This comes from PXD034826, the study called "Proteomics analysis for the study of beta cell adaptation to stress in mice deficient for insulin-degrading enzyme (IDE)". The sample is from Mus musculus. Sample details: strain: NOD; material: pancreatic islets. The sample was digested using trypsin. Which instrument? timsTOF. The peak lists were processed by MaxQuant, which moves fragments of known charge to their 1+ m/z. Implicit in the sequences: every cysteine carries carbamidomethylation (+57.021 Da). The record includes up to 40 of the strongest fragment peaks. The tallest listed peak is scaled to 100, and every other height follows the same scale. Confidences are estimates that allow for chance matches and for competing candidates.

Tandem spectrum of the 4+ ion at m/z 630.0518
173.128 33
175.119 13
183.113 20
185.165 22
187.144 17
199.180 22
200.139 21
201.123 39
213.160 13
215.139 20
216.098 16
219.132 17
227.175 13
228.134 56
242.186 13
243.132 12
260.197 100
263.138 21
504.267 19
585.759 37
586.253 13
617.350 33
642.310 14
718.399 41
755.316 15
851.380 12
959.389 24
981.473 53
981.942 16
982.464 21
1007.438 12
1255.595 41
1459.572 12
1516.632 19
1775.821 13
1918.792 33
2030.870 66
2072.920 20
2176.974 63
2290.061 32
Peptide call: AGVLSQADYLNLVQCETLEDLK plus a calcium ion in place of two protons (+37.947 Da), site not determined, uncertain
Observed mass: 2516.178 Da
Explained peaks:
mz,ion
200.139,a3
228.134,b3
242.186,y2-H2O
260.197,y2
504.267,y4
617.350,y5
718.399,y6
2072.920,y17-NH3
2176.974,y18
2290.061,y19